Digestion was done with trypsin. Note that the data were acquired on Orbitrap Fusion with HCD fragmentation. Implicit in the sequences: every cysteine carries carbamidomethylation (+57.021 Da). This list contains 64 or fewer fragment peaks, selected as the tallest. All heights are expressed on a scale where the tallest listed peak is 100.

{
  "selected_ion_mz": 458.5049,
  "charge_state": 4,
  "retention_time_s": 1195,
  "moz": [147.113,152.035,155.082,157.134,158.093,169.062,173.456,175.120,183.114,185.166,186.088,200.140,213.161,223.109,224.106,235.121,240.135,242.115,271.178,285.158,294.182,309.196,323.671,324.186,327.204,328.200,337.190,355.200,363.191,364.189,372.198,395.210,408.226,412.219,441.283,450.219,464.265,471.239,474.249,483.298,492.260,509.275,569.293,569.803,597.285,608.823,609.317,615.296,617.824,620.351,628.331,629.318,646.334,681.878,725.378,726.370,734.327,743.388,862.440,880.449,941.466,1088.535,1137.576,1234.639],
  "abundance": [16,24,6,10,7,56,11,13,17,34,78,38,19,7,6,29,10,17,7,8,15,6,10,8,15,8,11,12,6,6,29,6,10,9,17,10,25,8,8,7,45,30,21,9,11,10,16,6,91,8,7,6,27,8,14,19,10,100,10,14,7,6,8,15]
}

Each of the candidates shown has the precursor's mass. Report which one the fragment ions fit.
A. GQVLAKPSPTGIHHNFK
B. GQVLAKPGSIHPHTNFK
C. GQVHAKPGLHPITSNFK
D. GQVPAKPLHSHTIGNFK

GQVLAKPGSIHPHTNFK, choice B. Number of matched b and y ions: 11 for A, 17 for B, 7 for C and 5 for D.

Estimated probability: 0.99
Identified fragments: 147.113 y1; 294.182 y2; 408.226 y3; 509.275 y4; 646.334 y5; 323.671 y5^2+; 743.388 y6; 372.198 y6^2+; 880.449 y7; 1137.576 y10; 569.293 y10^2+; 1234.639 y11; 617.824 y11^2+; 412.219 y11^3+; 681.878 y12^2+; 186.088 b2; 285.158 b3; 628.331 y5-H2O; 725.378 y6-H2O; 726.370 y6-NH3; 363.191 y6-H2O^2+; 862.440 y7-H2O; 608.823 y11-H2O^2+; 609.317 y11-NH3^2+; 169.062 b2-NH3; 158.093 a2; 155.082 internal PG; 185.166 internal VL-CO; 200.140 internal AK; 213.161 internal VL; 224.106 internal PGS-H2O; 235.121 internal HP; 242.115 internal PGS; 355.200 internal PGSI; 492.260 internal PGSIH; 597.285 internal PHTNF